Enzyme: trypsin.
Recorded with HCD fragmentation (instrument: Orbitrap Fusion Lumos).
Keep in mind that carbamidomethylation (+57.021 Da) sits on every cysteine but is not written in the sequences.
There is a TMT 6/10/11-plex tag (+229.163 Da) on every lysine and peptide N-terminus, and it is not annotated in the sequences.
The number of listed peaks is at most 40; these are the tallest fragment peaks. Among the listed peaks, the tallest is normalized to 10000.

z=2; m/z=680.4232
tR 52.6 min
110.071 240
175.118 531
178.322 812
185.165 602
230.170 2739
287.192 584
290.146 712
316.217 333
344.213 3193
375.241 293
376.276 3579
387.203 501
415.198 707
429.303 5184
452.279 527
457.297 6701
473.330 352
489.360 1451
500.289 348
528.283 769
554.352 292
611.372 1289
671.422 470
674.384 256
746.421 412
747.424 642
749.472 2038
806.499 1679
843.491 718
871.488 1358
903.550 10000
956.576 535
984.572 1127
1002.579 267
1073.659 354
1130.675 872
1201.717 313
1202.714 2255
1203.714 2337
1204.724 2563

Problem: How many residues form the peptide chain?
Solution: 9 residues.

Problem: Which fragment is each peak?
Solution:
mz,ion
230.170,intact tag
287.192,b1
316.217,a2
344.213,b2
375.241,y4(2+)
376.276,y1
415.198,internal PGPY
429.303,a3
452.279,y6(2+)
457.297,b3
489.360,y2
528.283,internal PGPYI
554.352,b4
611.372,b5
671.422,parent-H2O(2+)
749.472,y4
806.499,y5
843.491,a7
871.488,b7
903.550,y6
956.576,a8
984.572,b8
1073.659,y8

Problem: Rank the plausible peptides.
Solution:
1) GGLPGPYIK	0.99